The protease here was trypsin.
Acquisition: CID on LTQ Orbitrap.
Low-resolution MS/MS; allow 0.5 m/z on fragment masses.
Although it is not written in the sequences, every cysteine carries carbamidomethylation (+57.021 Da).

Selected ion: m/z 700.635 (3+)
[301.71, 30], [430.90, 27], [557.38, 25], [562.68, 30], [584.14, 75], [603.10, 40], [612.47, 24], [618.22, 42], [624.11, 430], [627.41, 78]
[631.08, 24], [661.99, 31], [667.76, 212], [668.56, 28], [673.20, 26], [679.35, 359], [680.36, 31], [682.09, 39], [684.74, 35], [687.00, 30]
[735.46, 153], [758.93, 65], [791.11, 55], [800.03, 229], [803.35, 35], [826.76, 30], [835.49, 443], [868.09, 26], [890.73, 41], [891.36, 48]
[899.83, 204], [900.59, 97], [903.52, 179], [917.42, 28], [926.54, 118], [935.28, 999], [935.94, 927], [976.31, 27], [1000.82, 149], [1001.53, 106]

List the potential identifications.
VMAEAETDEKCHDYVM[+15.9949]R
Certainty: very high

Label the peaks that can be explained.
562.68: y8++
584.14: y4
627.41: y9++
631.08: b6
667.76: y16+++
684.74: y10++
735.46: y11++
758.93: b13++
800.03: y12++
835.49: y13++
899.83: y14++
926.54: y15-H2O++
935.28: y15++
976.31: b9
1000.82: y16++

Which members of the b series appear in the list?
b6, b9 and b13.